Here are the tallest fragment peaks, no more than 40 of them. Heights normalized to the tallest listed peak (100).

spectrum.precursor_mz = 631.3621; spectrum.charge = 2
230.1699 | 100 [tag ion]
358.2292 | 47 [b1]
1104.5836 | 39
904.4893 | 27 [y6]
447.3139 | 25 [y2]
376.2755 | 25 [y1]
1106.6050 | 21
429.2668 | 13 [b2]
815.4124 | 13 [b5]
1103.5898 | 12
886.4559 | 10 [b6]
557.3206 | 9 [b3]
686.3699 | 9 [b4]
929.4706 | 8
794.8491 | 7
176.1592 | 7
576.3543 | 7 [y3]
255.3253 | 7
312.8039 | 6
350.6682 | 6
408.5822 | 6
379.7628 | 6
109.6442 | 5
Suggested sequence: [TMT6plex]-QAQEEAK[TMT6plex]
How sure: 99%
Alternative assignments: none
Calculated monoisotopic mass: 1260.7080 Da; Share of listed intensity explained: 69%; Bond coverage: 6 of 6; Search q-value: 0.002; Precursor neutral mass: 1260.710 Da; Residues the ladder does not order: none

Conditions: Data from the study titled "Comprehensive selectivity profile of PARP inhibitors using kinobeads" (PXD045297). Sample from Homo sapiens. Sample details: material: lysate mix of HEK293, K-562, HepG2 cells and placenta; method: kinobeads pull-down, TMT labelled. The enzyme used for digestion was trypsin.